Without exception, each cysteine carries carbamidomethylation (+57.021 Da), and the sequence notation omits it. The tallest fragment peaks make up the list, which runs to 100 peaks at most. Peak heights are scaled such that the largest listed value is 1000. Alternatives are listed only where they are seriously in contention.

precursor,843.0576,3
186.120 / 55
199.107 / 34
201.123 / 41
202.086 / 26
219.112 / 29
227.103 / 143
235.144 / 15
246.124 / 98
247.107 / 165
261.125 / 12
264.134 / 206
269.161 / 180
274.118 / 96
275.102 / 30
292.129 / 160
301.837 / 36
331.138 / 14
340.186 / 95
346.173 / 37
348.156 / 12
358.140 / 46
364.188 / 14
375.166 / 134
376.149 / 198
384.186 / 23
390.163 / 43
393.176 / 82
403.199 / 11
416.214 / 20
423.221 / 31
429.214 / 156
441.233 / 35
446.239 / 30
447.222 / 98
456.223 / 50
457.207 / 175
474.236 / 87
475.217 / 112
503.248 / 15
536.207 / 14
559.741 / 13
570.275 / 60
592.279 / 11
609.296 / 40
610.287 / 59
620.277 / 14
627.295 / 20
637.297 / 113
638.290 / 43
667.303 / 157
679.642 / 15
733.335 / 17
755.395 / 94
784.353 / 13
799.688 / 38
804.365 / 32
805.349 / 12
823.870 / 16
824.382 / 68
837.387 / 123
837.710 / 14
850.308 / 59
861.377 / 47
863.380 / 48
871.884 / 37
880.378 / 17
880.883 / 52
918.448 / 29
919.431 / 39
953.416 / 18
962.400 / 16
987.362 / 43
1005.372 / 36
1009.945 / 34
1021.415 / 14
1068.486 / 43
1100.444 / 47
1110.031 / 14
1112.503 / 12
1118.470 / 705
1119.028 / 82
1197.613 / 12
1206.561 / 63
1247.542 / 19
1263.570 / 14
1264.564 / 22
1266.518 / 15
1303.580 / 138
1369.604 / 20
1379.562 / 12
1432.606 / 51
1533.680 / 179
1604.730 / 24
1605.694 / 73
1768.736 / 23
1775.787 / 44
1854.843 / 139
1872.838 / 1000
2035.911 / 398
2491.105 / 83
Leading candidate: QYTVYPEITEGKPCGHGPEDHI [confident]
Modifications: only the fixed ones | Precursor mass error: +1.0 ppm | Cleavages seen: 17 of 21 | Species: Sordaria macrospora | Order not fixed by the main ion series: Q1-Y2, G11-K12, P18-E19, H21-I22
Peaks accounted for: 199.107 is internal PE-CO; 201.123 is internal TV; 227.103 is internal PE; 261.125 is internal YP; 264.134 is a2; 269.161 is y2; 274.118 is b2-H2O; 275.102 is b2-NH3; 292.129 is b2; 340.186 is internal PEI; 346.173 is internal YTV-H2O; 364.188 is internal YTV; 375.166 is b3-H2O; 376.149 is b3-NH3; 384.186 is y3; 390.163 is internal YPE; 393.176 is b3; 416.214 is internal TEGK; 441.233 is internal PEIT; 474.236 is b4-H2O; 475.217 is b4-NH3; 503.248 is internal YPEI; 559.741 is y10 2+; 570.275 is internal PEITE; 592.279 is y5-H2O; 610.287 is y5; 627.295 is internal PEITEG; 637.297 is b5-H2O; 638.290 is b5-NH3; 667.303 is y6; 804.365 is y7; 823.870 is y15 2+; 837.387 is precursor-NH3 3+; 861.377 is y8; 863.380 is b7-H2O; 1009.945 is y18-NH3 2+; 1021.415 is y9; 1100.444 is y10-H2O; 1118.470 is y10; 1206.561 is b10-H2O; 1263.570 is b11-H2O; 1264.564 is b11-NH3; 1303.580 is y12; 1432.606 is y13; 1533.680 is y14; 1775.787 is y16; 1854.843 is y17-H2O; 1872.838 is y17; 2035.911 is y18

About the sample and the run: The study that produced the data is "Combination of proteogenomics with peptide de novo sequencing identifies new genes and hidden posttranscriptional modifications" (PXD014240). Taxonomy: Sordaria macrospora. Experimental condition: strain: R19027 (wild type); genotype: wild type; genome: PRJNA391581; material: mycelium; time: 7 days; medium: BMM liquid medium; method: trypsin digestion, pH 8. The sample was digested using trypsin.